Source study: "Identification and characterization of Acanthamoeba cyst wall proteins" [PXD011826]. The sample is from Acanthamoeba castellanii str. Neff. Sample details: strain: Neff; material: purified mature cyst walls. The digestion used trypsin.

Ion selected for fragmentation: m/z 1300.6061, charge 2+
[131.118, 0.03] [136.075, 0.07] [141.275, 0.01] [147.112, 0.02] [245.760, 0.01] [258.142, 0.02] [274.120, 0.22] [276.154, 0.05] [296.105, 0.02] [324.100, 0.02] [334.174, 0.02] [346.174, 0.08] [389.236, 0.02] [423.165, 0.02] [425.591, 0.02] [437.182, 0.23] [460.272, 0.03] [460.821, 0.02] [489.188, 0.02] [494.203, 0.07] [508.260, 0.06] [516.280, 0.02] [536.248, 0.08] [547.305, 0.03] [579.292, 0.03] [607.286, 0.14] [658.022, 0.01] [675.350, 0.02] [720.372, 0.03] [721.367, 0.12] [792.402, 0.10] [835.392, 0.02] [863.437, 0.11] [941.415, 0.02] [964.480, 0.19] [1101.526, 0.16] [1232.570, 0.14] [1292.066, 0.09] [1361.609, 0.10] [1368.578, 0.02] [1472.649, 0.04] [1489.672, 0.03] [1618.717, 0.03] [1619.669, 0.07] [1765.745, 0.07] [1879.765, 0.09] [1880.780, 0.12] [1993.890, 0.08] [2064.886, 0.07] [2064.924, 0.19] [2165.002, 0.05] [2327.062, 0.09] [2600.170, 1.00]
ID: LC[+57.0215]YVALDFEQEMHTAASSSALEK (prob. 0.99)
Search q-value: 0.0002 | Observed mass: 2599.198 Da | Order taken from the database: L1-C2
Ions assigned: 136.075 imm(Y) | 147.112 y1 | 258.142 y2-H2O | 274.120 b2 | 276.154 y2 | 296.105 internal C[+57.0215]Y-CO | 324.100 internal C[+57.0215]Y | 334.174 internal YVA | 389.236 y3 | 423.165 internal C[+57.0215]YV | 437.182 b3 | 460.272 y4 | 494.203 internal C[+57.0215]YVA | 536.248 b4 | 547.305 y5 | 579.292 a5 | 607.286 b5 | 720.372 b6 | 721.367 y7 | 792.402 y8 | 835.392 b7 | 863.437 y9 | 964.480 y10 | 1101.526 y11 | 1232.570 y12 | 1292.066 p-NH3^2 | 1361.609 y13 | 1368.578 b11 | 1472.649 y14-NH3 | 1489.672 y14 | 1618.717 y15 | 1619.669 b13-NH3 | 1993.890 y18 | 2064.924 y19 | 2327.062 y21 | 2600.170 p